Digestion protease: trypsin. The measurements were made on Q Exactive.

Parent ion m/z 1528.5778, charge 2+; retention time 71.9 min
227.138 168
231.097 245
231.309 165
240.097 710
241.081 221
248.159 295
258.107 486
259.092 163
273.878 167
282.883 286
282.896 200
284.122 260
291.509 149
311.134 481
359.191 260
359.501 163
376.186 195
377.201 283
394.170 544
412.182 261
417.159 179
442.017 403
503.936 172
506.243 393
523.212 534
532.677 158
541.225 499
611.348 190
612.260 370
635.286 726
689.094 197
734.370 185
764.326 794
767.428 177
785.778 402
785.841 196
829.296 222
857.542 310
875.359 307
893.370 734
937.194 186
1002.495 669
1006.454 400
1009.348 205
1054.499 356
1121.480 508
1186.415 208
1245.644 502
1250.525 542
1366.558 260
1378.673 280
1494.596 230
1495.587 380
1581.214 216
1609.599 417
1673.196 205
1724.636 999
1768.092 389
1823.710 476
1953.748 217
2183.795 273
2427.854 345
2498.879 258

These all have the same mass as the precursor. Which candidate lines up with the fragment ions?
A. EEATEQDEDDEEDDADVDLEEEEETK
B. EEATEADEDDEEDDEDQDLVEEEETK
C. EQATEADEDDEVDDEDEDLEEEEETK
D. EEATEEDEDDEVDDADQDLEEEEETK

Answer: C
The matched b and y ions number 9 for A, 6 for B, 13 for C and 9 for D.

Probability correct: 0.99
Peaks accounted for: y2 at 248.159, y3 at 377.201, y4 at 506.243, y5 at 635.286, y6 at 764.326, y7 at 893.370, y8 at 1006.454, y9 at 1121.480, y10 at 1250.525, y12 at 1494.596, y14 at 1724.636, y15 at 1823.710, b2 at 258.107, y3-H2O at 359.191, y7-H2O at 875.359, b2-H2O at 240.097, b2-NH3 at 241.081, b3-H2O at 311.134, b4-H2O at 412.182, b5-H2O at 541.225, b6-H2O at 612.260, internal-TE at 231.097, internal-EE at 259.092, internal-TEAD at 417.159, y12 M+1 at 1495.587